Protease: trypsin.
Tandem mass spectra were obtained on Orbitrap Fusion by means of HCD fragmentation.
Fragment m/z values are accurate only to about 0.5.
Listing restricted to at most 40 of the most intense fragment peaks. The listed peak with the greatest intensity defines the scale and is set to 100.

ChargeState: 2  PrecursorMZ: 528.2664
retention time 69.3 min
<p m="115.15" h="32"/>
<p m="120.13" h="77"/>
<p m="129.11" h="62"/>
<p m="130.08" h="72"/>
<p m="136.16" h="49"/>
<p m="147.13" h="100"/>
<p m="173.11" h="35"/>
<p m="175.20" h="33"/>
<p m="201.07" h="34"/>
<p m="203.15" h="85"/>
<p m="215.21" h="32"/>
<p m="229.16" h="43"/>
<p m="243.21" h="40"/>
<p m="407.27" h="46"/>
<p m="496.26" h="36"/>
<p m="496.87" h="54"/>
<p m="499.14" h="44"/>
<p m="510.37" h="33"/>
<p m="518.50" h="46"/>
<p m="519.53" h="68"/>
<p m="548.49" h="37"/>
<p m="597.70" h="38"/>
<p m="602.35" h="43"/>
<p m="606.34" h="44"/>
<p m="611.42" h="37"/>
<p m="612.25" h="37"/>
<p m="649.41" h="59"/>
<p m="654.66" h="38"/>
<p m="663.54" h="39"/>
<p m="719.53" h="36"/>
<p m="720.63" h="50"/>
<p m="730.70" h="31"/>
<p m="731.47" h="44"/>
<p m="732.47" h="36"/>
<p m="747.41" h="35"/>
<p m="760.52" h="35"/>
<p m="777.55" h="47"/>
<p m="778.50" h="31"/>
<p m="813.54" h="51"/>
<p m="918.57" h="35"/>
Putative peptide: MM[+15.9949]QIEFIK
How sure: leaning
Not ruled out: M[+15.9949]MQIEFIK (doubtful)
The site of the modification is ambiguous.
Neutral mass: 1054.518 Da
Ion assignments (top candidate): [(147.13, "y1 +K"), (407.27, "y3 +FI"), (649.41, "y5 +IE"), (777.55, "y6 +Q"), (129.11, "y1-H2O"), (519.53, "precursor-H2O(2+)"), (120.13, "immonium F")]